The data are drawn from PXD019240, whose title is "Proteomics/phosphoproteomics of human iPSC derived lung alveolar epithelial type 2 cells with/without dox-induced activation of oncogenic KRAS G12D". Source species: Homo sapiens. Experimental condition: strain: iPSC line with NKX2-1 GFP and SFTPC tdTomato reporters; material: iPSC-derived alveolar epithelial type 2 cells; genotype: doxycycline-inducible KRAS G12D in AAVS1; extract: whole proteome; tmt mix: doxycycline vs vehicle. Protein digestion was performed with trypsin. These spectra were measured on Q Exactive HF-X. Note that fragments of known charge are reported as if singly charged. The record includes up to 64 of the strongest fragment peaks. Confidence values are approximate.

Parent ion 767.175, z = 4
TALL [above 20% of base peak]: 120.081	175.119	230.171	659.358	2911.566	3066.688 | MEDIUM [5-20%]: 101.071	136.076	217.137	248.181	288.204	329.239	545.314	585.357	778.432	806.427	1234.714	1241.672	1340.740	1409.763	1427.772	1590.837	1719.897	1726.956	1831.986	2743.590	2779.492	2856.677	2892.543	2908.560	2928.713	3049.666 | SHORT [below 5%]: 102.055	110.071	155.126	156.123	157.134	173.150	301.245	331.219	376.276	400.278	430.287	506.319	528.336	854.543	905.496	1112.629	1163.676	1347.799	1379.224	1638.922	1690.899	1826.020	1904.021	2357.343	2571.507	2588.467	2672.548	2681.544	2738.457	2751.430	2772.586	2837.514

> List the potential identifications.
1. (+229.16)-VAQGIREEEVSYQLAFNK(+229.16)QELR, secure

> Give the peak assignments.
immonium Q at 101.071; immonium E at 102.055; immonium F at 120.081; immonium Y at 136.076; y1 at 175.119; cleaved tag at 230.171; y2 at 288.204; a1 at 301.245; b1 at 329.239; b2 at 400.278; b3 at 528.336; b4 at 585.357; b6 at 854.543; b8 at 1112.629; y7 at 1163.676; y8 at 1234.714; b9 at 1241.672; b10 at 1340.740; y9 at 1347.799; b11-H2O at 1409.763; b11 at 1427.772; b12 at 1590.837; y11 at 1638.922; b14 at 1831.986

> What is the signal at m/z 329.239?
Ion: b1. m/z: 329.239. Corresponds to the first residue (V), charge 1+.

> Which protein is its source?
Exocyst complex component 1 (EXOC1, Q9NV70), residues 789 to 810.

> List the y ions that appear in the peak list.
y1, y2, y7, y8, y9 and y11.

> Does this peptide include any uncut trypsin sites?
2 missed, following R6 and K18.